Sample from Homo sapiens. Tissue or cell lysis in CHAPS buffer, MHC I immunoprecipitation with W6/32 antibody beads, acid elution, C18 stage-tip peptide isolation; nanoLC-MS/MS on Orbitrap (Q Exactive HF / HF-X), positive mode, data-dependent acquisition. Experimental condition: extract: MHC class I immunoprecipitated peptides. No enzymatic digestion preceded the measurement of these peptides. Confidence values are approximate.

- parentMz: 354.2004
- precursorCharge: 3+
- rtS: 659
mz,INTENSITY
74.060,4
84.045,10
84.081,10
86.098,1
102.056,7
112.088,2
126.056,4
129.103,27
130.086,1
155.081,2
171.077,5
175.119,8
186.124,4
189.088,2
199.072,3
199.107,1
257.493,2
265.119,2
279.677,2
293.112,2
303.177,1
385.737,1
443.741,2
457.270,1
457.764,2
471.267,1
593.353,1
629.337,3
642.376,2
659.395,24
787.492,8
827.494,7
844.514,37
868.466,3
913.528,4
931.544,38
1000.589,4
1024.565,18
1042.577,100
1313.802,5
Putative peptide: ESGKTNLRR 0.99
Elemental formula: C42H77N17O15 | Monoisotopic mass: 1059.5785 Da | Backbone bonds with an ion: 6 of 8 | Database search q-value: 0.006 | Protein: Probable ATP-dependent RNA helicase DDX17 (DDX17, Q92841)
Peak assignments: Imm-T = 74.060; Imm-E-H2O = 84.045; Imm-K-NH3 = 84.081; Imm-L/I = 86.098; a1 = 102.056; Imm-R-NH3 = 112.088; y1 = 175.119; GK internal = 186.124; a2 = 189.088; b2-H2O = 199.072; y4++ = 279.677; y6-NH3++ = 385.737; b8++ = 443.741; y8-H2O++ = 457.270; y8-NH3++ = 457.764; y5 = 659.395; y6 = 787.492; y7 = 844.514; b8-H2O = 868.466; y8-H2O = 913.528; y8 = 931.544